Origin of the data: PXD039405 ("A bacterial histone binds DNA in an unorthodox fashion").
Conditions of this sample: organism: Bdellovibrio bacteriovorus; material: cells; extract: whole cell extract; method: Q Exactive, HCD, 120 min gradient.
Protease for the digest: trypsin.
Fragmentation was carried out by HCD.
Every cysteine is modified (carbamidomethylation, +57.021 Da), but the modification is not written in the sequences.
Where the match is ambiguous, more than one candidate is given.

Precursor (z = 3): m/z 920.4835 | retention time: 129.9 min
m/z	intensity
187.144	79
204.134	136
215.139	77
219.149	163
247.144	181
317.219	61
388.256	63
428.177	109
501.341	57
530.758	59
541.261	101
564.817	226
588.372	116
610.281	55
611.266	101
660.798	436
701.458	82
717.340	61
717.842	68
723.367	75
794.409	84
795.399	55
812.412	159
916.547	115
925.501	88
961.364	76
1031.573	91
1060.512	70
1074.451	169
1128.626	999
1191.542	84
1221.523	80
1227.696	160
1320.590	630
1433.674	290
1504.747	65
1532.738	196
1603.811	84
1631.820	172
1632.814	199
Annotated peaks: {"204.134": "y2 +GK", "317.219": "y3 +I", "388.256": "y4 +A", "501.341": "y5 +L", "588.372": "y6 +S", "701.458": "y7 +L", "916.547": "y9 +SQ", "1031.573": "y10 +D", "1128.626": "y11 +P", "564.817": "y11^2", "1227.696": "y12 +V", "247.144": "b2 +VF", "1060.512": "b9", "530.758": "b9^2", "1191.542": "b10 +M", "1320.590": "b11 +E", "660.798": "b11^2", "1433.674": "b12 +I", "717.340": "b12^2", "1532.738": "b13 +V", "1631.820": "b14 +V", "219.149": "a2", "1504.747": "a13", "1603.811": "a14", "428.177": "PDSQ internal", "541.261": "PDSQL internal", "717.842": "b12^2 isotope", "1632.814": "b14 isotope"}
Matches:
1. VFLDDANREMEIVVPDSQLSLAIGK 0.99
Modifications: none
Chemical formula: C121H199N31O40S
Calculated mass: 2758.4211 Da
Bond coverage: 15 of 24
Measured neutral mass: 2758.429 Da
Stretches of unproven order: V1-F2, L3-E9, S17-Q18, G24-K25